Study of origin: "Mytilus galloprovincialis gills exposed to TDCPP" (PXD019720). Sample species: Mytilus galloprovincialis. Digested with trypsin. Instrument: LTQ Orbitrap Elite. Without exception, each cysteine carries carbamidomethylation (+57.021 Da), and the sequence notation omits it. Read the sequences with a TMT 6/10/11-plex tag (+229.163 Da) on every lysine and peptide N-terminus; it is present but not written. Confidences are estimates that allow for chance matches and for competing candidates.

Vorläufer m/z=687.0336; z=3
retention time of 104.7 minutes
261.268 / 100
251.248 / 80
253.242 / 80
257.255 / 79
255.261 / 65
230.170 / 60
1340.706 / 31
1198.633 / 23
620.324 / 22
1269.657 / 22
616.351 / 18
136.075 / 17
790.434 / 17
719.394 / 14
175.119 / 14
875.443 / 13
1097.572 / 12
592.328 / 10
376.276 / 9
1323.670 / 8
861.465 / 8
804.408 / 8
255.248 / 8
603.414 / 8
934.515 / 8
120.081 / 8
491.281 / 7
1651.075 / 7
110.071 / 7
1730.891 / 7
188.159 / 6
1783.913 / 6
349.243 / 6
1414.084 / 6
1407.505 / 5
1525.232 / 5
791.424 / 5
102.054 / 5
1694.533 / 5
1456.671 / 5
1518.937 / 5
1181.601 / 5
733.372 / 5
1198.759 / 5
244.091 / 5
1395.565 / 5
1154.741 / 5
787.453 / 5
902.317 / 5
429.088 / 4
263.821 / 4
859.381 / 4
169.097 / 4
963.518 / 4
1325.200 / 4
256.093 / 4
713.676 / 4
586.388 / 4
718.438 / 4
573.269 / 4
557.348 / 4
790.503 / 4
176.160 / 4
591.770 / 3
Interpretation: FNEVAATYSEDKAR (prob. 0.99)
Modifications: only the fixed ones | Elemental formula: C85[13C]8H145N21[15N]2O29 | Theoretical neutral mass: 2058.0788 Da | Mass error: +0.1 ppm | Share of listed intensity explained: 34% | Bonds covered: 10 of 13 | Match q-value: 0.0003 | Order taken from the database: F1-N2, S9-E10, K12-A13
Annotated peaks:
261.268 / 100 (unknown)
251.248 / 80 (unknown)
253.242 / 80 (unknown)
257.255 / 79 (unknown)
255.261 / 65 (unknown)
230.170 / 60 (whole tag)
1340.706 / 31 (y10)
1198.633 / 23 (y8)
620.324 / 22 (b3)
1269.657 / 22 (y9)
616.351 / 18 (unknown)
136.075 / 17 (imm Y)
790.434 / 17 (b5)
719.394 / 14 (b4)
175.119 / 14 (y1)
875.443 / 13 (unknown)
1097.572 / 12 (y7)
592.328 / 10 (a3)
376.276 / 9 (unknown)
1323.670 / 8 (y10-NH3)
861.465 / 8 (b6)
804.408 / 8 (unknown)
255.248 / 8 (unknown)
603.414 / 8 (y3)
934.515 / 8 (y6)
120.081 / 8 (imm F)
491.281 / 7 (b2)
1651.075 / 7 (unknown)
110.071 / 7 (unknown)
1730.891 / 7 (unknown)
188.159 / 6 (unknown)
1783.913 / 6 (unknown)
349.243 / 6 (a1)
1414.084 / 6 (unknown)
1407.505 / 5 (unknown)
1525.232 / 5 (unknown)
791.424 / 5 (unknown)
102.054 / 5 (imm E)
1694.533 / 5 (unknown)
1456.671 / 5 (b11)
1518.937 / 5 (unknown)
1181.601 / 5 (y8-NH3)
733.372 / 5 (unknown)
1198.759 / 5 (unknown)
244.091 / 5 (unknown)
1395.565 / 5 (unknown)
1154.741 / 5 (unknown)
787.453 / 5 (unknown)
902.317 / 5 (unknown)
429.088 / 4 (unknown)
263.821 / 4 (unknown)
859.381 / 4 (unknown)
169.097 / 4 (unknown)
963.518 / 4 (unknown)
1325.200 / 4 (unknown)
256.093 / 4 (unknown)
713.676 / 4 (unknown)
586.388 / 4 (y3-NH3)
718.438 / 4 (y4)
573.269 / 4 (unknown)
557.348 / 4 (unknown)
790.503 / 4 (unknown)
176.160 / 4 (unknown)
591.770 / 3 (unknown)